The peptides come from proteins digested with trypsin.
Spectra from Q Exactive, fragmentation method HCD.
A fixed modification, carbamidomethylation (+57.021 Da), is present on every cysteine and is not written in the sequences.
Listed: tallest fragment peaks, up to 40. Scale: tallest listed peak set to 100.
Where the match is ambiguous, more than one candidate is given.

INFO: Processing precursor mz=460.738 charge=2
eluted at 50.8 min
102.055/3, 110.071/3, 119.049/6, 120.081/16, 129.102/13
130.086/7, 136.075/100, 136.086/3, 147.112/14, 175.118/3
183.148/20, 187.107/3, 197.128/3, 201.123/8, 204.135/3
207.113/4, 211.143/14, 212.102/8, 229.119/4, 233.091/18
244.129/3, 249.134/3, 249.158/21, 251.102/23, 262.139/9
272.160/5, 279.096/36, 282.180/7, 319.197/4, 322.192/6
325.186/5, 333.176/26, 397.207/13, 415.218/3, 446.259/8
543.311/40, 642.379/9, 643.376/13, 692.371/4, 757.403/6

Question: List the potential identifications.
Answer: YDVPIADK (very high, 99%)

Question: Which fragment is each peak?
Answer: 129.102 (y1-H2O), 130.086 (y1-NH3), 136.075 (immonium Y), 147.112 (y1), 183.148 (int(PI-CO)), 197.128 (int(VP)), 211.143 (int(PI)), 244.129 (y2-H2O), 251.102 (a2), 262.139 (y2), 272.160 (y5++), 279.096 (b2), 282.180 (int(PIA)), 333.176 (y3), 397.207 (int(PIAD)), 446.259 (y4), 543.311 (y5), 642.379 (y6), 757.403 (y7)

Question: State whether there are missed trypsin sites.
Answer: Missed cleavages: none.

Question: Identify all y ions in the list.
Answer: y1, y2, y3, y4, y5, y6 and y7.

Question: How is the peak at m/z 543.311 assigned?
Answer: The ion y5 accounts for m/z 543.311: the last 5 residues (PIADK), charge 1+.